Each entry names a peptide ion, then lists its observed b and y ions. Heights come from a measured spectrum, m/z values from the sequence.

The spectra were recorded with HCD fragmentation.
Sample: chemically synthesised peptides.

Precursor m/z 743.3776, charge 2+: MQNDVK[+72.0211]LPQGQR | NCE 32
175.119 : 87 = y1, 260.106 : 297 = b2, 303.178 : 18 = y2, 360.199 : 80 = y3, 374.149 : 57 = b3, 449.759 : 1 = y7++, 488.258 : 33 = y4, 489.176 : 177 = b4,
499.293 : 5 = y8++, 499.752 : 3 = b8++, 585.310 : 1000 = y5, 588.245 : 67 = b5, 613.828 : 4 = y10++, 677.857 : 2 = y11++, 698.394 : 425 = y6, 788.361 : 26 = b6,
898.510 : 533 = y7, 901.445 : 13 = b7, 997.579 : 179 = y8, 1112.606 : 155 = y9, 1126.556 : 2 = b9, 1226.649 : 292 = y10, 1354.707 : 6 = y11

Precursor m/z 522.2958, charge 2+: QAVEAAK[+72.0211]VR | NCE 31
175.119 : 317 = y1, 200.103 : 336 = b2, 273.174 : 56 = y4++, 274.187 : 220 = y2, 299.171 : 242 = b3, 308.692 : 4 = y5++, 373.214 : 16 = y6++, 385.706 : 8 = b7++,
428.214 : 7 = b4, 458.267 : 84 = y8++, 474.303 : 223 = y3, 499.251 : 2 = b5, 545.341 : 551 = y4, 570.288 : 13 = b6, 616.378 : 795 = y5, 745.420 : 1000 = y6,
844.489 : 663 = y7, 869.473 : 2 = b8, 915.526 : 151 = y8

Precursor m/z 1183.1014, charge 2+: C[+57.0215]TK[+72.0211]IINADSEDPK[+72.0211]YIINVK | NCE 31
147.113 : 152 = y1, 246.181 : 186 = y2, 262.086 : 6 = b2, 360.224 : 1000 = y3, 462.202 : 20 = b3, 473.308 : 822 = y4, 575.286 : 5 = b4, 581.329 : 4 = y9++,
586.392 : 454 = y5, 602.779 : 15 = b10++, 689.367 : 329 = y11++, 749.456 : 199 = y6, 873.450 : 10 = b7, 949.572 : 51 = y7, 1046.625 : 626 = y8, 1052.562 : 4 = y17++,
1060.514 : 3 = b17++, 1161.651 : 227 = y9, 1290.694 : 74 = y10, 1319.578 : 14 = b11, 1377.726 : 301 = y11, 1492.753 : 262 = y12, 1563.790 : 166 = y13, 1677.833 : 228 = y14,
1790.917 : 142 = y15, 1904.001 : 14 = y16